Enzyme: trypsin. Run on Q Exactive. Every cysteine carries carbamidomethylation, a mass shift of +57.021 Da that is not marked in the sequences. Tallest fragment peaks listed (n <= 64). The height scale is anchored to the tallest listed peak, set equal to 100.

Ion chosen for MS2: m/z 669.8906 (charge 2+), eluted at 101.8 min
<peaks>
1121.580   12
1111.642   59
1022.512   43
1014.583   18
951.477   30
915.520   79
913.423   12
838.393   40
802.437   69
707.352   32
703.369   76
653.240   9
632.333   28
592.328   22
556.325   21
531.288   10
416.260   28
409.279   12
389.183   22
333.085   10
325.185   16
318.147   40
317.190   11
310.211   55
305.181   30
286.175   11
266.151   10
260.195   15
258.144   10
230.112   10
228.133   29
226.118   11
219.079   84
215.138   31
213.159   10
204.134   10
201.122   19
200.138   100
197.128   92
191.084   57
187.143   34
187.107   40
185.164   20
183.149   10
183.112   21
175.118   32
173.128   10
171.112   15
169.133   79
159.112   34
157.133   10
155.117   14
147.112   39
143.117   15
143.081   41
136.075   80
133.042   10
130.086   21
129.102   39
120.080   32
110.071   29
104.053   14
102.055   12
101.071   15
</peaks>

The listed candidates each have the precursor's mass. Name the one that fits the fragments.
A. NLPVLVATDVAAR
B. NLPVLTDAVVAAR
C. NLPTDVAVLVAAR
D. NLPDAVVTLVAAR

Best fit: A

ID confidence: 0.99
Peak identities: y(1) = 175.118, a(2) = 200.138, b(2) = 228.133, internal LPV = 310.211, y(3) = 317.190, b(3) = 325.185, internal PVLV = 409.279, y(4) = 416.260, y(5) = 531.288, y(11)^2 = 556.325, y(6) = 632.333, y(7) = 703.369, y(8) = 802.437, y(9) = 915.520, y(10) = 1014.583, y(11) = 1111.642